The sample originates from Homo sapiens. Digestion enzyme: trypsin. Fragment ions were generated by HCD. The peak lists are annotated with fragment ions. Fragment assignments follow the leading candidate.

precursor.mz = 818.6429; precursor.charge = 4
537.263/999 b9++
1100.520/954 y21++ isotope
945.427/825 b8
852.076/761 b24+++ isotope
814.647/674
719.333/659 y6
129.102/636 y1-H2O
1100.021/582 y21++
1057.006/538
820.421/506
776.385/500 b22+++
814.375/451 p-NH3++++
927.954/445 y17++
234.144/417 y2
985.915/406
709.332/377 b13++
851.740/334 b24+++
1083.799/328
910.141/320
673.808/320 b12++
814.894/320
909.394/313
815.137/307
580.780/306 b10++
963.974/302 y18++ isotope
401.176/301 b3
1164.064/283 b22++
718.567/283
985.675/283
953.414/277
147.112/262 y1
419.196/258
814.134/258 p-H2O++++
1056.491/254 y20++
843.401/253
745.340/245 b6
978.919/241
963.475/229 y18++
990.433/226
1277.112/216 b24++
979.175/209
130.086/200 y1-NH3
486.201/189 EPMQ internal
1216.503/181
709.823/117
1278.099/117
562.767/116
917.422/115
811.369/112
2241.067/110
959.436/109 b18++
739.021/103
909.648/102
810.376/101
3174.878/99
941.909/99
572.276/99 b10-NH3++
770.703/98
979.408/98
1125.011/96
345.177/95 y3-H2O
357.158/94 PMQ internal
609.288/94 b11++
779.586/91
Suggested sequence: REDSKEAEKSGEATDGARPQALPEPMQESK
P(correct): 90%
Chemical formula: C133H219N41O53S | Share of listed intensity explained: 61% | Bond coverage: 13 of 29 | Protein match: Chromogranin-A (CHGA, P10645) | Location: 133-162 | Organism: Homo sapiens | Neutral mass: 3270.542 Da | Residues the ladder does not order: R1-D3, S4-E6, A7-E8, T14-R18, P19-L22, P23-E24, P25-E28